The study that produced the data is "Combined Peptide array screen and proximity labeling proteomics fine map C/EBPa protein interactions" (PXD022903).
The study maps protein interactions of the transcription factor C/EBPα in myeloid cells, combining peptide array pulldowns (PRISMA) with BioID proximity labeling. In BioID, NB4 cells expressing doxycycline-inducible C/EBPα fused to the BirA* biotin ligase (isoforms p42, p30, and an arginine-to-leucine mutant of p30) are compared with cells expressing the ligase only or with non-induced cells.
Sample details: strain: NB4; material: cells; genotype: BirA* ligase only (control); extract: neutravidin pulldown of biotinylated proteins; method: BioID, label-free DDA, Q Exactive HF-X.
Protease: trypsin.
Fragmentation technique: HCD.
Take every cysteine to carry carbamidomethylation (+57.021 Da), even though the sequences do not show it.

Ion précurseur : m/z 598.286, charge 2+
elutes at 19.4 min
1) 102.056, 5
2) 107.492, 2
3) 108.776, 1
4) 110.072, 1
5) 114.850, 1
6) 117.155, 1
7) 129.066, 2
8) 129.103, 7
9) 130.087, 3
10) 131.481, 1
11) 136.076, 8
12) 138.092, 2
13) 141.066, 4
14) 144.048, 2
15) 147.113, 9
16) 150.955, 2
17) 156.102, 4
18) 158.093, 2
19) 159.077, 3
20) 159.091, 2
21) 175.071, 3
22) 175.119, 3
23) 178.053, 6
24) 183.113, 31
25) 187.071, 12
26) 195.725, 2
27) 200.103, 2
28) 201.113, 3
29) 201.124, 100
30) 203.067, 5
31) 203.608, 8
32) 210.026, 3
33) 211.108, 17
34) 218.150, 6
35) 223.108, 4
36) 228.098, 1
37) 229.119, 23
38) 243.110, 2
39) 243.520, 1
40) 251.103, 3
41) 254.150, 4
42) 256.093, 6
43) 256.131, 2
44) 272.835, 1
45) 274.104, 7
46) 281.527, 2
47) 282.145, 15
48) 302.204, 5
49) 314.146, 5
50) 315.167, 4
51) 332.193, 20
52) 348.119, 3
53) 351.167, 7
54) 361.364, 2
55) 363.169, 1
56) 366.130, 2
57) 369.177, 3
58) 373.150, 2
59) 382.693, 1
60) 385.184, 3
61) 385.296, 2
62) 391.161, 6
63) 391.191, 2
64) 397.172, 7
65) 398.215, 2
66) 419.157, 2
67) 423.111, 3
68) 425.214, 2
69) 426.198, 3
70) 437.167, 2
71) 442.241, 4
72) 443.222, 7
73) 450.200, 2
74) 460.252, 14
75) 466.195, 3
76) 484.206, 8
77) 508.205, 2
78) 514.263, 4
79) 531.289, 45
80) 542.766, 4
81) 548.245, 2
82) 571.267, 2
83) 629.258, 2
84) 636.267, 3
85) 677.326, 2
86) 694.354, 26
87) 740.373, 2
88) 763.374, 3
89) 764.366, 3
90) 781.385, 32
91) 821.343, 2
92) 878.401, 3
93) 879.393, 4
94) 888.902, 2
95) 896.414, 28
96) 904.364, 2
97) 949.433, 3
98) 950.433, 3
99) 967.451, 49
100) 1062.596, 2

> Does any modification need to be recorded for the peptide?
Negative.

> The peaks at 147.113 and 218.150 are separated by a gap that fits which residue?
Difference 71.037, in line with alanine (A) (residue mass 71.037).

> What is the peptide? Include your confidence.
EVADSYAQNAK
Conf.: firm, 99%

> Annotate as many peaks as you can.
102.056: a1; 129.103: y1-18; 130.087: y1-17; 136.076: imm(Y); 147.113: y1; 159.077: AD-28 internal; 175.071: DS-28 internal; 187.071: AD internal; 200.103: AQ internal; 201.124: a2; 203.067: DS internal; 211.108: b2-18; 218.150: y2; 223.108: SY-28 internal; 229.119: b2; 243.110: QN internal; 251.103: SY internal; 256.093: ADS-18 internal; 274.104: ADS internal; 282.145: b3-18; 314.146: AQN internal; 315.167: y3-17; 332.193: y3; 348.119: DSY-18 internal; 363.169: YAQ internal; 366.130: DSY internal; 385.184: AQNA internal; 397.172: b4-18; 437.167: ADSY internal; 442.241: y4-18; 443.222: y4-17; 450.200: SYAQ internal; 460.252: y4; 484.206: b5-18; 514.263: y5-17; 531.289: y5; 677.326: y6-17; 694.354: y6; 763.374: y7-18; 764.366: y7-17; 781.385: y7; 878.401: y8-18; 879.393: y8-17; 896.414: y8; 949.433: y9-18; 950.433: y9-18 iso1; 967.451: y9

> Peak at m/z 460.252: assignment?
m/z 460.252 is due to y4, that is, the last 4 residues (QNAK), charge 1+.

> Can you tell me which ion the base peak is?
mz=201.124; ion=a2; description=the first 2 residues (EV), charge 1+, minus CO

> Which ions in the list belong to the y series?
y1, y2, y3, y4, y5, y6, y7, y8 and y9.